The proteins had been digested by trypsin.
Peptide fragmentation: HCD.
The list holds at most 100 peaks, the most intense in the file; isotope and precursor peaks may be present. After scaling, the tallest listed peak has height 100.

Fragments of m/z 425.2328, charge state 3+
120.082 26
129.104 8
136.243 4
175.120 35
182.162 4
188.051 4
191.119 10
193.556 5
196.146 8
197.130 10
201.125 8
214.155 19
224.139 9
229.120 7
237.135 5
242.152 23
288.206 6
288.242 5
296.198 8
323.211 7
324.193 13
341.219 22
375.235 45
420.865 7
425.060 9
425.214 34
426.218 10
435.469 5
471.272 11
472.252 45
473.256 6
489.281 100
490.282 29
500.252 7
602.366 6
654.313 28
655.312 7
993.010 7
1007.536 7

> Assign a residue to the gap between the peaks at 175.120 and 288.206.
Difference 113.086, in line with leucine or isoleucine (L/I) (residue mass 113.084).

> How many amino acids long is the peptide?
It contains 11 residues.

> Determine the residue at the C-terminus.
R, that is, arginine.

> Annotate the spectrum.
175.120 = y1; 288.206 = y2; 375.235 = y3; 489.281 = y4; 602.366 = y5; 242.152 = b2; 341.219 = b3; 471.272 = y4-H2O; 472.252 = y4-NH3; 224.139 = b2-H2O; 323.211 = b3-H2O; 324.193 = b3-NH3; 654.313 = b6-H2O; 214.155 = a2; 201.125 = int. SL; 229.120 = int. VE; 473.256 = y4-NH3 isotope; 490.282 = y4 isotope; 655.312 = b6-H2O isotope

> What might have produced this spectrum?
- QLVESDINSLR (99%)